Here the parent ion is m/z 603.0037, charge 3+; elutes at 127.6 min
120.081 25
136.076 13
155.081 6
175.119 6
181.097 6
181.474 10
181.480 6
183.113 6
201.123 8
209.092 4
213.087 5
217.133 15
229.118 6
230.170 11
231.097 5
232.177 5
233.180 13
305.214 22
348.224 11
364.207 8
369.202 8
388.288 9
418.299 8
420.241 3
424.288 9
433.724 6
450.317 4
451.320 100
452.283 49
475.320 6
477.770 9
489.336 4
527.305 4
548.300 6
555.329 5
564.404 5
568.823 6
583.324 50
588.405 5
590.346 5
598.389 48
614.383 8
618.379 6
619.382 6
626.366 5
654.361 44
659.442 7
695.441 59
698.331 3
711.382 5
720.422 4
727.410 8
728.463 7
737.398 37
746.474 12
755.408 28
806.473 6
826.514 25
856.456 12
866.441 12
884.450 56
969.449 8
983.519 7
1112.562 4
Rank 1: (+304.21)-FMATEVEPFK(+304.21)
Confidence: 0.99
Modifications: a TMTpro tag on the N-terminus and a TMTpro tag on K10
Monoisotopic mass: 1805.9883 Da
Backbone bonds with an ion: 9 of 9
Peak labels: {"120.081": "imm. F", "201.123": "internal EV-CO", "213.087": "internal TE-H2O", "229.118": "internal EV", "231.097": "internal TE", "305.214": "cleaved tag", "348.224": "y3²⁺", "424.288": "a1", "451.320": "y1", "452.283": "b1", "555.329": "a2", "583.324": "b2", "598.389": "y2", "626.366": "a3", "654.361": "b3", "695.441": "y3", "727.410": "a4", "737.398": "b4-H2O", "755.408": "b4", "806.473": "y4-H2O", "856.456": "a5", "866.441": "b5-H2O", "884.450": "b5", "983.519": "b6", "1112.562": "b7"}

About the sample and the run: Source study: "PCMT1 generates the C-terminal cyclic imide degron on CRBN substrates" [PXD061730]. Organisms in this study: Homo sapiens and Mus musculus. Conditions of this sample: run type: fraction series; material: hippocampus; tmt channels: wild type and Crbn knockout mice (4 each); fraction: 14. Proteins were digested with trypsin. Acquisition details: instrument Orbitrap Eclipse, fragmentation HCD.